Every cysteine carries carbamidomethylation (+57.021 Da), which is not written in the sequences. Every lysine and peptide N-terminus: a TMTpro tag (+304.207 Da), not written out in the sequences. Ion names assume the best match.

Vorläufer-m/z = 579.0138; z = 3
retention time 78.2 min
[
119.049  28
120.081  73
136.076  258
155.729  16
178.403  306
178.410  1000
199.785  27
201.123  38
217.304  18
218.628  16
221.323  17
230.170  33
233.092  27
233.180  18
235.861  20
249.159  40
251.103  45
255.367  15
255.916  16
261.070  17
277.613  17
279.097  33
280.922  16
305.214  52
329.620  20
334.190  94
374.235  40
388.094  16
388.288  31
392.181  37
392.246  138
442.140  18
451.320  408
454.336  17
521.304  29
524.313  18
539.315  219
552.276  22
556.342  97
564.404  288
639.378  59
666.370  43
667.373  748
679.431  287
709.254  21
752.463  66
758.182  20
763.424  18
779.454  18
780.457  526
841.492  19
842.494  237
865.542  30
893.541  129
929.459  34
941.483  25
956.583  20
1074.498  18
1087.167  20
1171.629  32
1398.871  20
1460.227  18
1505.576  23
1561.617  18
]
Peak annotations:
- 451.320: y1 +K
- 564.404: y2 +L
- 679.431: y3 +D
- 842.494: y4 +Y
- 392.246: b1 +S
- 539.315: b2 +F
- 667.373: b3 +Q
- 780.457: b4 +L
- 893.541: b5 +L
- 1171.629: b7 +YD
- 521.304: b2-H2O
- 763.424: b4-NH3
- 639.378: a3
- 752.463: a4
- 865.542: a5
- 251.103: internal YD-CO
- 279.097: internal YD
- 392.181: internal LYD
- 120.081: immonium F
- 136.076: immonium Y
- 305.214: intact tag
Leading candidate: SFQLLYDLK
Posterior probability: 0.99
Modifications: only the fixed ones
Error: -1.0 ppm
Matched intensity: 61%
Cleavages seen: 8 of 8
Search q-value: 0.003
Protein: C-1-tetrahydrofolate synthase, cytoplasmic (MTHFD1, P11586)
Organism: Homo sapiens
Observed mass: 1734.020 Da
Cleavage: one end was not made by the enzyme

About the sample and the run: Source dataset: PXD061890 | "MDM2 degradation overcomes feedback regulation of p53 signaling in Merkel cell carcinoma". The specimen is from Homo sapiens. Protease: trypsin. Acquisition: HCD on Orbitrap Fusion Lumos.